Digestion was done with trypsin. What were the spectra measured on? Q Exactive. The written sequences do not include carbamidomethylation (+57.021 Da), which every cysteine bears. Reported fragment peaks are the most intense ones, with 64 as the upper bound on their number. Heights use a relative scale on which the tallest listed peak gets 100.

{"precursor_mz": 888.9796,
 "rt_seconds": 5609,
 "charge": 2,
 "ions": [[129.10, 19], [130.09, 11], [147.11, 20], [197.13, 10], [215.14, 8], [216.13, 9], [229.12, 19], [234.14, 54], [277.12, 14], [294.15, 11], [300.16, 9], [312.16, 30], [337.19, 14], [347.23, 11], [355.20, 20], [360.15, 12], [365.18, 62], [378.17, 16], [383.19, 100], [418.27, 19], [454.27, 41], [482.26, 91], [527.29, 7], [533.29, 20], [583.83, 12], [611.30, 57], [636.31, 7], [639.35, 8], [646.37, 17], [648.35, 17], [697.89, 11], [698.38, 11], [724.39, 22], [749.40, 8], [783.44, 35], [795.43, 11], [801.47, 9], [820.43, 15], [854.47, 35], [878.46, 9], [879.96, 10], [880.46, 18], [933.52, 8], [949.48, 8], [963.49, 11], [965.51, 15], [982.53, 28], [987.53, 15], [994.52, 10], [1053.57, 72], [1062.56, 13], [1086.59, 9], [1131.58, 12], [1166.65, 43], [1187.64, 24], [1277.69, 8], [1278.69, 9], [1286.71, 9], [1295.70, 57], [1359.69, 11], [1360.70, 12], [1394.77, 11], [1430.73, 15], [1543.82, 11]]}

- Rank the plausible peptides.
  (pyro)-QLSAVELAQAHIDAISK
ID confidence: near certain, 99%

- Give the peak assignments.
  383.19 → b4
482.26 → b5
1053.57 → y10
365.18 → b4-H2O
1295.70 → y12
611.30 → b6
234.14 → y2
1166.65 → y11
454.27 → a5
854.47 → y8
783.44 → y7
312.16 → b3
982.53 → y9
724.39 → b7
533.29 → y5
147.11 → y1
355.20 → a4
229.12 → int(VE)
129.10 → y1-H2O
418.27 → y4
648.35 → y12^2+
646.37 → y6
1430.73 → b14
965.51 → y9-NH3
583.83 → y11^2+
1131.58 → b11
1360.70 → b13 isotope
347.23 → y3
294.15 → b3-H2O
795.43 → b8
1543.82 → b15
1394.77 → y13
698.38 → y13^2+ isotope
130.09 → y1-NH3
697.89 → y13^2+
1359.69 → b13
197.13 → a2
994.52 → b10
1278.69 → y12-H2O isotope
300.16 → int(AVE)
216.13 → y2-H2O
639.35 → y12-H2O^2+
1277.69 → y12-H2O
527.29 → y10^2+